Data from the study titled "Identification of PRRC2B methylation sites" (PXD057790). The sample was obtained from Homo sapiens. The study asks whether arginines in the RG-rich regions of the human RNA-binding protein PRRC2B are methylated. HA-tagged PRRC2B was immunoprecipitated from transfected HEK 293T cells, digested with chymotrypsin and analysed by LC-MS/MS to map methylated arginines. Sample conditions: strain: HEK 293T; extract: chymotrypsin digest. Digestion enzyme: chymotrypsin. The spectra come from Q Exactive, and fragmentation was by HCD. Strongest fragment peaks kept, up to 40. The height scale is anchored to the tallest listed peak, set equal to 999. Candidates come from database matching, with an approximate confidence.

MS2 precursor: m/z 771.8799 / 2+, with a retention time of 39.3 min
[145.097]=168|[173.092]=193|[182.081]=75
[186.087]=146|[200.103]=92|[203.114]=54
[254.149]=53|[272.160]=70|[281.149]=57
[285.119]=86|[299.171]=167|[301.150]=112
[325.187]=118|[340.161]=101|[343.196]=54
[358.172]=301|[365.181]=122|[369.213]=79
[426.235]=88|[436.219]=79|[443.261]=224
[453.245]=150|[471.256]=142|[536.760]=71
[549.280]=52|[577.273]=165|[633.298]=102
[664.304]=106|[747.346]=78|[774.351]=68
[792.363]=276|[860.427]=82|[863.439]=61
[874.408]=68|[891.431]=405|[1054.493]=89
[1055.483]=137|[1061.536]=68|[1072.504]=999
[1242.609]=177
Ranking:
1. TAQGLPDLNHSQVY (confidence 0.99)
Molecular formula: C67H103N19O23
Share of listed intensity explained: 69%
Protein match: Regulator of nonsense transcripts 1 (UPF1, Q92900)
Location: 475-488
Organism: Homo sapiens
Explained peaks:
[145.097]=168 <a2>|[173.092]=193 <b2>|[182.081]=75 <y1>
[186.087]=146 <QG internal>|[200.103]=92 <AQ internal>|[203.114]=54 <unknown>
[254.149]=53 <unknown>|[272.160]=70 <unknown>|[281.149]=57 <y2>
[285.119]=86 <unknown>|[299.171]=167 <QGL internal>|[301.150]=112 <b3>
[325.187]=118 <unknown>|[340.161]=101 <b4-H2O>|[343.196]=54 <unknown>
[358.172]=301 <b4>|[365.181]=122 <unknown>|[369.213]=79 <unknown>
[426.235]=88 <unknown>|[436.219]=79 <unknown>|[443.261]=224 <a5>
[453.245]=150 <b5-H2O>|[471.256]=142 <b5>|[536.760]=71 <y9²⁺>
[549.280]=52 <unknown>|[577.273]=165 <PDLNH internal>|[633.298]=102 <y5>
[664.304]=106 <PDLNHS internal>|[747.346]=78 <y6>|[774.351]=68 <unknown>
[792.363]=276 <unknown>|[860.427]=82 <y7>|[863.439]=61 <unknown>
[874.408]=68 <unknown>|[891.431]=405 <unknown>|[1054.493]=89 <y9-H2O>
[1055.483]=137 <y9-NH3>|[1061.536]=68 <unknown>|[1072.504]=999 <y9>
[1242.609]=177 <y11>